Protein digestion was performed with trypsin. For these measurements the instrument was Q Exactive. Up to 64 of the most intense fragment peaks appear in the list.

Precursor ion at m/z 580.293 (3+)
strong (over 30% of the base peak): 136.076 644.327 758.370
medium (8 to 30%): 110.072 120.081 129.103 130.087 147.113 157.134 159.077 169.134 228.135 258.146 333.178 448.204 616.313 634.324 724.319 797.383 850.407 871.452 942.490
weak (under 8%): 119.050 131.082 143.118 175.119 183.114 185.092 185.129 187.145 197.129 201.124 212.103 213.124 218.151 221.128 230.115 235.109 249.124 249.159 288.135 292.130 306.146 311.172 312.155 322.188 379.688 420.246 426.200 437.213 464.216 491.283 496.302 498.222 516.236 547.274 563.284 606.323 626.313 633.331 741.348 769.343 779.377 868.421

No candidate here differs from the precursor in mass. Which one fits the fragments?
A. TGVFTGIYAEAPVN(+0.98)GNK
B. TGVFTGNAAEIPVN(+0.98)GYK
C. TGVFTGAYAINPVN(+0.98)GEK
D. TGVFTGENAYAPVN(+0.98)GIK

(C)
Matched b and y ions: 5 for A, 4 for B, 15 for C and 4 for D.

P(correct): 99%
Peak assignments: 644.33 -> y6+ | 136.08 -> immonium Y | 758.37 -> y7+ | 120.08 -> immonium F | 333.18 -> y3+ | 448.20 -> y4+ | 159.08 -> b2+ | 634.32 -> b7+ | 129.10 -> y1-H2O+ | 871.45 -> y8+ | 147.11 -> y1+ | 258.15 -> b3+ | 169.13 -> PV-CO internal | 616.31 -> b7-H2O+ | 157.13 -> AI-CO internal | 850.41 -> b9-H2O+ | 130.09 -> y1-NH3+ | 228.14 -> IN internal | 797.38 -> b8+ | 942.49 -> y9+ | 868.42 -> b9+ | 547.27 -> y5+ | 197.13 -> PV internal | 312.16 -> PVN(+0.98) internal | 498.22 -> PVN(+0.98)GE internal | 779.38 -> b8-H2O+ | 230.12 -> TGA internal | 626.31 -> y6-H2O+ | 741.35 -> y7-NH3+ | 249.12 -> FT internal | 131.08 -> a2+ | 235.11 -> AY internal | 306.15 -> FTG internal | 212.10 -> NP internal | 221.13 -> FT-CO internal | 311.17 -> NPV internal | 185.13 -> AI internal | 292.13 -> GAY internal | 288.14 -> FTG-H2O internal | 426.20 -> NPVN(+0.98) internal | 606.32 -> a7+ | 563.28 -> b6+ | 379.69 -> y7++